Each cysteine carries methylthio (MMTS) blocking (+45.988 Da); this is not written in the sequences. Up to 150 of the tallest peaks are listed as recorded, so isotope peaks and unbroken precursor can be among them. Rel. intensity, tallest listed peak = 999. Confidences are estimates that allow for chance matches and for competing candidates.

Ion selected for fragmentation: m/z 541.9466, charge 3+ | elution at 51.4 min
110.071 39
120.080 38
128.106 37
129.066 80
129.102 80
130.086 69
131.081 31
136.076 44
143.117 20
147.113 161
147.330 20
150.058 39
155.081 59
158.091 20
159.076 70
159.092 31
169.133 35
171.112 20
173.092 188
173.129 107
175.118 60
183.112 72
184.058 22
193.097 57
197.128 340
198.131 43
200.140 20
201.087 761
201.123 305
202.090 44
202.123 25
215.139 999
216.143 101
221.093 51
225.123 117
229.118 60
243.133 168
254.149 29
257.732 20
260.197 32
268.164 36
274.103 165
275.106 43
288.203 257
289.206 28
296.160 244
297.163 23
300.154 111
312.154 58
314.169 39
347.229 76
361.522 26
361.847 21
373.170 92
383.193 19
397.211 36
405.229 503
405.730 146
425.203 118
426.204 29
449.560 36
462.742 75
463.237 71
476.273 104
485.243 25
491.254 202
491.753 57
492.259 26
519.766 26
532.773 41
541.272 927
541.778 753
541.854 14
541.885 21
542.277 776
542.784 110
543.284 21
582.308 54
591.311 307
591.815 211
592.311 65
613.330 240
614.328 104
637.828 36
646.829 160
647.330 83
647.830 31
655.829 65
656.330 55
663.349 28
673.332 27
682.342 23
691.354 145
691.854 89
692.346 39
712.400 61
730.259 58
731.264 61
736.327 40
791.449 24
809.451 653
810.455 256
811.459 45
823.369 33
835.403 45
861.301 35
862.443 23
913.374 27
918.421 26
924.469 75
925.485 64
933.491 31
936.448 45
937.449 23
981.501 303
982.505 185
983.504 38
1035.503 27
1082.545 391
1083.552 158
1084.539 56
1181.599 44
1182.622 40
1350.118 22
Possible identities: {"EIAEVTGDPVHESLK": "99%"}
PTMs: none; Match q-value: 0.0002; Species: Rattus norvegicus
Annotated peaks:
215.139,a(2)+
201.087,int. AE
809.451,y(7)+
405.229,y(7)++
1082.545,y(10)+
197.128,int. PV
591.311,y(11)++
201.123,int. VT
981.501,y(9)+
810.455,y(7)+ isotope
296.160,b(3)-H2O+
613.330,y(5)+
591.815,y(11)++ isotope
491.254,y(9)++
173.092,int. AE-CO
982.505,y(9)+ isotope
243.133,b(2)+
274.103,int. TGD
147.113,y(1)+
646.829,y(12)-H2O++
1083.552,y(10)+ isotope
405.730,y(7)++ isotope
691.354,y(13)++
425.203,b(4)-H2O+
225.123,b(2)-H2O+
300.154,int. AEV
173.129,int. VT-CO
476.273,y(4)+
614.328,y(5)+ isotope
216.143,a(2)+ isotope
373.170,int. VTGD
691.854,y(13)++ isotope
647.330,y(12)-H2O++ isotope
129.102,y(1)-H2O+
347.229,y(3)+
462.742,y(8)++
924.469,y(8)+
183.112,int. VT-H2O
159.076,int. TG
130.086,y(1)-NH3+
592.311,y(11)++ 2nd isotope
655.829,y(12)++
712.400,y(6)+
229.118,int. EV
312.154,int. DPV
491.753,y(9)++ isotope
656.330,y(12)++ isotope
582.308,y(11)-H2O++
811.459,y(7)+ 2nd isotope
202.090,int. AE isotope
198.131,int. PV isotope
275.106,int. TGD isotope
532.773,y(10)-H2O++
110.071,imm H
314.169,b(3)+
983.504,y(9)+ 2nd isotope
169.133,int. PV-CO
260.197,y(2)+
647.830,y(12)-H2O++ 2nd isotope
131.081,int. TG-CO
426.204,b(4)-H2O+ isotope
663.349,int. PVHESL
492.259,y(9)++ 2nd isotope
202.123,int. VT isotope
791.449,y(7)-H2O+
682.342,b(7)-H2O+
297.163,b(3)-H2O+ isotope

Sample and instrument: Sample species: Rattus norvegicus. The sample: strain: BXH6 recombinant inbred; material: liver; genotype: wild type. Proteins were cut into peptides with trypsin. Instrument: Orbitrap Exploris 480; fragmentation: HCD.